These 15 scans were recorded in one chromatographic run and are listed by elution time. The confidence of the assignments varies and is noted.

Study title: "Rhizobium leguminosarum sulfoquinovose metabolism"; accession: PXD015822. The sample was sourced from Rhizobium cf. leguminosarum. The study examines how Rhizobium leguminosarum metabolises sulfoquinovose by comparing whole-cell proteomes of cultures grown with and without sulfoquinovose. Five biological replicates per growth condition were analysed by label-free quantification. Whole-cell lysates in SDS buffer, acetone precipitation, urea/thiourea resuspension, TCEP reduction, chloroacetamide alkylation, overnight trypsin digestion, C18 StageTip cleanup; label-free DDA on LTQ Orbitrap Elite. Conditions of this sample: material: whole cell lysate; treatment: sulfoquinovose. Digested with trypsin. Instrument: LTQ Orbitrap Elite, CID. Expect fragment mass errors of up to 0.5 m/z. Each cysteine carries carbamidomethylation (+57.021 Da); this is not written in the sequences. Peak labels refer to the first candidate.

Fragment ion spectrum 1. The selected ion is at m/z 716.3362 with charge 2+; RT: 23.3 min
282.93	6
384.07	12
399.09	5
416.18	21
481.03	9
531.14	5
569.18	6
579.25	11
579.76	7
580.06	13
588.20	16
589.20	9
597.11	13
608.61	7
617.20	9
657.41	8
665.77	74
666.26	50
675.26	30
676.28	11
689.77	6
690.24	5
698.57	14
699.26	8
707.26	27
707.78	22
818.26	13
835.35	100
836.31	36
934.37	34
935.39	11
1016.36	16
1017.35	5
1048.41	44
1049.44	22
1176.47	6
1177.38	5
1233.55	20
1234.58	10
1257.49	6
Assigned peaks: 416.18 = y3 | 531.14 = y4 | 588.20 = y5 | 675.26 = y6 | 835.35 = y7 | 934.37 = y8 | 1048.41 = y9 | 1176.47 = y10 | 1233.55 = y11 | 617.20 = y11(2+) | 665.77 = y12(2+) | 384.07 = b4 | 597.11 = b6 | 1016.36 = b10 | 1257.49 = b12 | 399.09 = y3-17 | 818.26 = y7-17 | 579.76 = y10-18(2+) | 481.03 = b5-17 | 579.25 = b6-18 | 569.18 = a6 | 707.26 = p-18(2+) | 676.28 = y6 13C | 836.31 = y7 13C | 935.39 = y8 13C | 1017.35 = b10 13C | 1049.44 = y9 13C | 1177.38 = y10 13C | 1234.58 = y11 13C
Sequences that fit:
1. TPGQNVCSGDQIR (prob. 99%)
Bonds covered: 11 of 12 | Order not shown by the fragments: Q11-I12

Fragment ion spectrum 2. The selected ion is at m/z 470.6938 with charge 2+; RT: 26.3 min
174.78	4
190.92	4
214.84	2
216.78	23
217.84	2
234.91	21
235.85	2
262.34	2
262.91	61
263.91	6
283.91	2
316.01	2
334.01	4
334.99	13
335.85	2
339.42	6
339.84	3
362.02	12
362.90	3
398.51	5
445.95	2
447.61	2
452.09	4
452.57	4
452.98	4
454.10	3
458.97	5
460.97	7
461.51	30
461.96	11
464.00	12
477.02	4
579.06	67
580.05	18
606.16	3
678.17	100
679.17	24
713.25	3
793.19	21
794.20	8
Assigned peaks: 334.99 = y2 | 464.00 = y3 | 579.06 = y4 | 678.17 = y5 | 793.19 = y6 | 262.91 = b2 | 362.02 = b3 | 477.02 = b4 | 606.16 = b5 | 445.95 = y3-18 | 458.97 = b4-18 | 234.91 = a2 | 334.01 = a3 | 461.51 = p-18(2+) | 362.90 = b3 13C | 580.05 = y4 13C | 679.17 = y5 13C | 794.20 = y6 13C
Sequences that fit:
1. FDVDECR (prob. 99%)
Bonds covered: 5 of 6 | Order not shown by the fragments: C6-R7

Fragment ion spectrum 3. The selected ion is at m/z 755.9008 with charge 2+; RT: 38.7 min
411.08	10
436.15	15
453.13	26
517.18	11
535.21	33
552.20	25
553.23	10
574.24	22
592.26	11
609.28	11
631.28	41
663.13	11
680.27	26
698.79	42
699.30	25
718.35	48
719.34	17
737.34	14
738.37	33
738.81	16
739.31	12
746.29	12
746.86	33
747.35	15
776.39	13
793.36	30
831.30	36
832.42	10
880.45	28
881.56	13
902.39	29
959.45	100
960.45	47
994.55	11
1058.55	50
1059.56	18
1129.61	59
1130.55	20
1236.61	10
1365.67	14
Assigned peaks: 517.18 = y4 | 574.24 = y5 | 631.28 = y6 | 718.35 = y7 | 831.30 = y8 | 902.39 = y9 | 959.45 = y10 | 1058.55 = y11 | 1129.61 = y12 | 698.79 = y15(2+) | 453.13 = b5 | 552.20 = b6 | 609.28 = b7 | 680.27 = b8 | 793.36 = b9 | 880.45 = b10 | 994.55 = b12 | 1236.61 = b14 | 436.15 = b5-17 | 535.21 = b6-17 | 592.26 = b7-17 | 776.39 = b9-17 | 746.86 = p-18(2+) | 553.23 = b6 13C | 719.34 = y7 13C | 832.42 = y8 13C | 881.56 = b10 13C | 960.45 = y10 13C | 1059.56 = y11 13C | 1130.55 = y12 13C
Sequences that fit:
1. NPGIAVGALSGGNQQK (prob. 99%)
Bonds covered: 11 of 15 | Order not shown by the fragments: P2-I4, N13-Q14, Q15-K16

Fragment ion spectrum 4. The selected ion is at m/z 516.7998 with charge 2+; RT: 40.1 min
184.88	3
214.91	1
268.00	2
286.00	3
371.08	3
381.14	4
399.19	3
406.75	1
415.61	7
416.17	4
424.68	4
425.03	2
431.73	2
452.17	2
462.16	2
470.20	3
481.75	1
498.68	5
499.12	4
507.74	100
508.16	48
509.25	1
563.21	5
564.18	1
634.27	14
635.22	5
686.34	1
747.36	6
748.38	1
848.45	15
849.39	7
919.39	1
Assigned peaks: 462.16 = y4 | 563.21 = y5 | 634.27 = y6 | 747.36 = y7 | 848.45 = y8 | 424.68 = y8(2+) | 286.00 = b3 | 399.19 = b4 | 470.20 = b5 | 686.34 = b7 | 415.61 = y8-18(2+) | 268.00 = b3-18 | 381.14 = b4-18 | 452.17 = b5-18 | 371.08 = a4 | 507.74 = p-18(2+) | 564.18 = y5 13C | 635.22 = y6 13C | 748.38 = y7 13C | 849.39 = y8 13C
Sequences that fit:
1. IATIATDLSK (prob. 99%)
Bonds covered: 6 of 9 | Order not shown by the fragments: I1-A2, L8-K10

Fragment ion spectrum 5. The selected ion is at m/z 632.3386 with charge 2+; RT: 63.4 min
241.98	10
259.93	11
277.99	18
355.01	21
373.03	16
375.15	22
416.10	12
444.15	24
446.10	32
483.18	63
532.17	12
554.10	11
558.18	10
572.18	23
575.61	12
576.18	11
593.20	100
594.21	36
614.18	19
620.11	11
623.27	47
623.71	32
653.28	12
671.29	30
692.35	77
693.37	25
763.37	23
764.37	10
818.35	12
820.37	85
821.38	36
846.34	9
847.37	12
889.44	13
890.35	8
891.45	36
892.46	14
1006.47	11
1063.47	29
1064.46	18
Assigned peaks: 375.15 = y3 | 446.10 = y4 | 593.20 = y5 | 692.35 = y6 | 763.37 = y7 | 820.37 = y8 | 891.45 = y9 | 1006.47 = y10 | 1063.47 = y11 | 532.17 = y11(2+) | 373.03 = b4 | 444.15 = b5 | 572.18 = b7 | 671.29 = b8 | 818.35 = b9 | 889.44 = b10 | 355.01 = b4-18 | 483.18 = b6-18 | 554.10 = b7-18 | 653.28 = b8-18 | 416.10 = a5 | 576.18 = y5-17 or y12(2+) | 623.27 = p-18(2+) | 594.21 = y5 13C | 693.37 = y6 13C | 764.37 = y7 13C | 821.38 = y8 13C | 890.35 = b10 13C | 892.46 = y9 13C | 1064.46 = y11 13C
Sequences that fit:
1. LSGDAGAVFATVR (prob. 99%)
Bonds covered: 9 of 12 | Order not shown by the fragments: L1-S2, T11-R13

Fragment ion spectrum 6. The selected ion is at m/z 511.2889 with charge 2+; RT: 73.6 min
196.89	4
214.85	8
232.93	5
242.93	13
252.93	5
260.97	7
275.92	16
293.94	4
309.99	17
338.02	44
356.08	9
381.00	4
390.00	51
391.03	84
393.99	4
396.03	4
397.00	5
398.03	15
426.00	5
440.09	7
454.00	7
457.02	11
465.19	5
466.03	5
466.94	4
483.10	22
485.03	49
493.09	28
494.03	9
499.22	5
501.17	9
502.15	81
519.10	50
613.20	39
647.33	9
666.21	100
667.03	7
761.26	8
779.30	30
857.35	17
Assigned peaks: 293.94 = y2 | 391.03 = y3 | 519.10 = y4 | 666.21 = y5 | 779.30 = y6 | 390.00 = y6(2+) | 242.93 = b2 | 356.08 = b3 | 501.17 = y4-18 | 761.26 = y6-18 | 338.02 = b3-18 | 613.20 = b5-18 | 857.35 = b7-18 | 214.85 = a2 | 502.15 = p-18(2+) | 667.03 = y5 13C
Sequences that fit:
1. ELIFQPFK (prob. 99%)
Bonds covered: 5 of 7 | Order not shown by the fragments: E1-L2, F7-K8

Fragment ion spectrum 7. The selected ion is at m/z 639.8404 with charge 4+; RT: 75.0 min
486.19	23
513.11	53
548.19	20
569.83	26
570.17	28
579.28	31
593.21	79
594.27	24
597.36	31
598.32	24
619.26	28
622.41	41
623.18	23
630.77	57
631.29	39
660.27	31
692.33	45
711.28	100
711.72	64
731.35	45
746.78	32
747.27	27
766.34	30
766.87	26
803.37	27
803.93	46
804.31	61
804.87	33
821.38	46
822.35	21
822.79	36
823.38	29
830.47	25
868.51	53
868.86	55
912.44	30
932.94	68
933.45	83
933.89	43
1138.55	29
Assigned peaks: 593.21 = y5 | 692.33 = y6 | 821.38 = y7 | 766.34 = y14(2+) | 822.79 = y15(2+) | 619.26 = y17(3+) | 912.44 = b9 | 1138.55 = b11 | 570.17 = b11(2+) | 711.28 = b14(2+) | 803.93 = b16(2+) | 868.86 = b17(2+) | 932.94 = b18(2+) | 803.37 = y7-18 | 594.27 = y5 13C | 822.35 = y7 13C
Sequences that fit:
1. GLYHGSSPLLLKPGSVEEVSDIMK (prob. 90%)
Bonds covered: 9 of 23 | Order not shown by the fragments: G1-S7, P8-L9, K12-G14, S15-V16, S20-K24

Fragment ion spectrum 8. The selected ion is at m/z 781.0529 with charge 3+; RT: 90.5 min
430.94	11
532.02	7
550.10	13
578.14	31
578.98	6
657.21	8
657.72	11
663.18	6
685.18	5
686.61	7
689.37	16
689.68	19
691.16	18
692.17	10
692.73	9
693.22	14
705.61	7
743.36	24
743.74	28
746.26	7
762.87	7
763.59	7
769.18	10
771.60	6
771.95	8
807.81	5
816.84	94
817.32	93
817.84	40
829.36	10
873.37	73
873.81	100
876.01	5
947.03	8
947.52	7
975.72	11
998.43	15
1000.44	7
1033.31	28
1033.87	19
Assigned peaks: 657.72 = y12(2+) | 693.22 = y13(2+) | 743.74 = y14(2+) | 816.84 = y15(2+) | 873.81 = y16(2+) | 947.03 = y17(2+) | 975.72 = y18(2+) | 1033.31 = y19(2+) | 689.37 = y19(3+) | 550.10 = b10(2+) | 578.14 = b5-18 | 691.16 = b6-18 | 1000.44 = a9 | 578.98 = b5-18 13C | 692.17 = b6-18 13C
Sequences that fit:
1. EFDGFIFTAAEYNHAPTAVLK (prob. 90%)
Bonds covered: 9 of 20 | Order not shown by the fragments: E1-F2, E11-K21

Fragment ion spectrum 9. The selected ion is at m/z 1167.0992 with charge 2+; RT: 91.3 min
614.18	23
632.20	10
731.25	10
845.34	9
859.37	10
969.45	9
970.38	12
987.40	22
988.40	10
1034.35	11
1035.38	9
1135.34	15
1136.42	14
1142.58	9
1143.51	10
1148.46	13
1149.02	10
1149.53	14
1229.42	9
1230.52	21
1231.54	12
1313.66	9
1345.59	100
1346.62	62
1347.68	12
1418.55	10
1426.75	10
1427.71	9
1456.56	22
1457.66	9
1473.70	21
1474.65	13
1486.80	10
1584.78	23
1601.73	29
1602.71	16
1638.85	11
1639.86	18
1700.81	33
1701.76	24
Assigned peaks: 1034.35 = y10 | 1135.34 = y11 | 1345.59 = y13 | 1474.65 = y14 | 1602.71 = y15 | 1701.76 = y16 | 632.20 = b6 | 731.25 = b7 | 859.37 = b8 | 988.40 = b9 | 1230.52 = y12-18 | 1584.78 = y15-18 | 614.18 = b6-18 | 970.38 = b9-18 | 1035.38 = y10 13C | 1346.62 = y13 13C
Sequences that fit:
1. GFNVTIVQEPITSLDDDVAATK (prob. 60%)
2. GFNVTIVQQPITSLDDDVAATK picked at isotope +1 (prob. 30%)
Another sequence also explains some of the peaks.

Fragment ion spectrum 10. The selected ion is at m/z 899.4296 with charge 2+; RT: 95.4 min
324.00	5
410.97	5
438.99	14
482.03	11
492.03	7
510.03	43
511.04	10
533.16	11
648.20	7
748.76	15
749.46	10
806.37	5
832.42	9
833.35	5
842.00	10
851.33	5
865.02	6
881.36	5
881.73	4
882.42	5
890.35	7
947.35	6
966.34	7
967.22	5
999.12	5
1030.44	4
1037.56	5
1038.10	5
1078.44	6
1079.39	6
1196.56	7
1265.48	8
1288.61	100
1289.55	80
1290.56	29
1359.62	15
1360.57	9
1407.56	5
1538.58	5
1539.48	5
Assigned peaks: 533.16 = y5 | 648.20 = y6 | 832.42 = y8 | 947.35 = y9 | 1078.44 = y10 | 1288.61 = y12 | 1359.62 = y13 | 748.76 = y14(2+) | 806.37 = y15(2+) | 842.00 = y16(2+) | 438.99 = b4 | 510.03 = b5 | 851.33 = b8 | 966.34 = b9 | 1265.48 = b12 | 1407.56 = b14 | 1538.58 = b15 | 492.03 = b5-18 | 410.97 = a4 | 482.03 = a5 | 890.35 = p-18(2+) | 511.04 = b5 13C | 967.22 = b9 13C | 1289.55 = y12 13C | 1360.57 = y13 13C | 1539.48 = b15 13C
Sequences that fit:
1. DADHAPLMDAIDAAMLK (prob. 99%)
Bonds covered: 12 of 16 | Order not shown by the fragments: P6-L7, A10-I11, L16-K17

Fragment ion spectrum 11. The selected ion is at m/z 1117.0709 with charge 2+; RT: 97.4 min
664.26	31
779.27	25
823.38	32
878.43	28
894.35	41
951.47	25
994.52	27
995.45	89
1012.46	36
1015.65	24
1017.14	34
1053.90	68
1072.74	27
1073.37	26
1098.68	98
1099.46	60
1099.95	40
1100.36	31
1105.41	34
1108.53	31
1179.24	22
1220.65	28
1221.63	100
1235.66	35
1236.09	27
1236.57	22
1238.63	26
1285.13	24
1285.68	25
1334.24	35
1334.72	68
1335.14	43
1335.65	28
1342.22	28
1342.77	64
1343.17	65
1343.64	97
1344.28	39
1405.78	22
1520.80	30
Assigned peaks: 823.38 = y8 | 894.35 = y9 | 995.45 = y10 | 1108.53 = y11 | 1221.63 = y12 | 1334.72 = y13 | 1405.78 = y14 | 1520.80 = y15 | 1012.46 = b10 | 1238.63 = b12 | 994.52 = b10-18 | 1220.65 = b12-18
Sequences that fit:
1. EIDGQGLDAIIITASGCGTTIK (prob. 90%)
Bonds covered: 8 of 21 | Order not shown by the fragments: E1-L7, S15-K22

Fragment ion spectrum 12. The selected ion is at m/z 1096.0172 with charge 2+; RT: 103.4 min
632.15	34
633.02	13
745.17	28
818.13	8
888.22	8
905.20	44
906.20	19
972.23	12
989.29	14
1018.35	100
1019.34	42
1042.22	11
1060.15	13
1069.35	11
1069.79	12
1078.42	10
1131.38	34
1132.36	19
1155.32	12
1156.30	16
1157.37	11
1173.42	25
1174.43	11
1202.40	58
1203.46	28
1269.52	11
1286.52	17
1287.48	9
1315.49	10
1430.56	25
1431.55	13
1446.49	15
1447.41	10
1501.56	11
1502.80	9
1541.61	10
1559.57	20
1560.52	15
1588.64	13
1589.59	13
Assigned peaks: 632.15 = y6 | 745.17 = y7 | 905.20 = y8 | 1018.35 = y9 | 1131.38 = y10 | 1202.40 = y11 | 1315.49 = y12 | 1430.56 = y13 | 1501.56 = y14 | 1588.64 = y15 | 989.29 = b9 | 1173.42 = b11 | 1286.52 = b12 | 1446.49 = b13 | 1559.57 = b14 | 888.22 = y8-17 | 972.23 = b9-17 | 1042.22 = b10-18 | 1155.32 = b11-18 | 1156.30 = b11-17 | 1269.52 = b12-17 | 1541.61 = b14-18 | 633.02 = y6 13C | 906.20 = y8 13C | 1019.34 = y9 13C | 1132.36 = y10 13C | 1157.37 = b11-17 13C | 1174.43 = b11 13C | 1203.46 = y11 13C | 1287.48 = b12 13C | 1431.55 = y13 13C | 1447.41 = b13 13C | 1560.52 = b14 13C | 1589.59 = y15 13C
Sequences that fit:
1. EDMLNSADIAILCLPDDASK (prob. 99%)
Bonds covered: 10 of 19 | Order not shown by the fragments: E1-N5, P15-K20

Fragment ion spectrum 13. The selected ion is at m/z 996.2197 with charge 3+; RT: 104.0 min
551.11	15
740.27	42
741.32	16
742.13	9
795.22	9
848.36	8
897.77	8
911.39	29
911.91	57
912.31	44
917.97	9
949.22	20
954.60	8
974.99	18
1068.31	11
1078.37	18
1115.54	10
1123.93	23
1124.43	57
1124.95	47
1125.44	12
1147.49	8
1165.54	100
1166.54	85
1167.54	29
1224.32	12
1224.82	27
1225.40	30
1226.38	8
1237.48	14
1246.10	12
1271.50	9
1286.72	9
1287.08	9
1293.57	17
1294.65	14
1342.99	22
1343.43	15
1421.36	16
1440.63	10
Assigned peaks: 740.27 = y7 | 954.60 = y9 | 1068.31 = y10 | 1165.54 = y11 | 1293.57 = y13 | 1440.63 = y14 | 1246.10 = y25(2+) | 911.91 = b19(2+) | 1124.43 = b23(2+) | 1342.99 = b27(2+) | 1147.49 = y23(2+) or y11-18 | 741.32 = y7 13C | 1166.54 = y11 13C | 1294.65 = y13 13C
Sequences that fit:
1. AAPEKPVPFPTIVGAAM(ox)GAPNTLPQVLGVK (prob. 90%)
Bonds covered: 8 of 29 | Order not shown by the fragments: A1-K5, P6-A16, G18-A19, T22-L23, P24-L27, G28-K30

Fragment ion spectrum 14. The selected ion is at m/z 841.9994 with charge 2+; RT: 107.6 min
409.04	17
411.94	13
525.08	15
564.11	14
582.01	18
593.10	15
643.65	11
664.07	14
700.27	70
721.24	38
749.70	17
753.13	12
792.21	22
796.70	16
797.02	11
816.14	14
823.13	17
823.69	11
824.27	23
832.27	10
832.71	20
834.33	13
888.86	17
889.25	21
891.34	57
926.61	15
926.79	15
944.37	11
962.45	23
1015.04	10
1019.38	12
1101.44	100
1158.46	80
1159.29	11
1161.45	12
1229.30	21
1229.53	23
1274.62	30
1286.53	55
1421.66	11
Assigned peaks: 409.04 = y3 | 593.10 = y5 | 664.07 = y6 | 721.24 = y7 | 834.33 = y8 | 891.34 = y9 | 1101.44 = y11 | 1158.46 = y12 | 1229.53 = y13 | 1286.53 = y14 | 643.65 = y14(2+) | 700.27 = y15(2+) | 749.70 = y16(2+) | 525.08 = b6 | 792.21 = b9 | 962.45 = b11 | 1019.38 = b12 | 1161.45 = b14 | 1274.62 = b15 | 1421.66 = b16 | 564.11 = b7-18 | 944.37 = b11-18 | 832.71 = p-18(2+) | 1159.29 = y12 13C
Sequences that fit:
1. ALVIGAGPIGLGAAIFSR (prob. 65%)
2. ALVIGAGPIGIGAAIFSR (prob. 30%)
The I/L forms fit the peaks equally well.

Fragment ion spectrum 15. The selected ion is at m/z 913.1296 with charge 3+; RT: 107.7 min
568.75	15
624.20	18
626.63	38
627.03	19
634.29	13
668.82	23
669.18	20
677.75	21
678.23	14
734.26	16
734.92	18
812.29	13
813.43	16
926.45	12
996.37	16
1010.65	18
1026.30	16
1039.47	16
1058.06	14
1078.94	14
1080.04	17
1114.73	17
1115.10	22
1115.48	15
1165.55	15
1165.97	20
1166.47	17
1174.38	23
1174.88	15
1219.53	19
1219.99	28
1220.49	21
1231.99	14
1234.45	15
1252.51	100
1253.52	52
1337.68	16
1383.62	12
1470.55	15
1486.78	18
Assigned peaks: 624.20 = y5 | 1026.30 = y8 | 1252.51 = y10 | 626.63 = y10(2+) | 1383.62 = y11 | 1470.55 = y12 | 996.37 = b9 | 634.29 = b12(2+) | 677.75 = b13(2+) | 1174.38 = b21(2+) | 1234.45 = y10-18 | 668.82 = b13-18(2+) | 734.26 = b14-18(2+) | 1165.55 = b21-18(2+) | 1253.52 = y10 13C
Sequences that fit:
1. KLNIDTVVLSAISMPEICESFSQR (prob. 90%)
Bonds covered: 7 of 23 | Order not shown by the fragments: K1-L9, S10-I12, P15-E16, I17-E19, S20-F21, S22-R24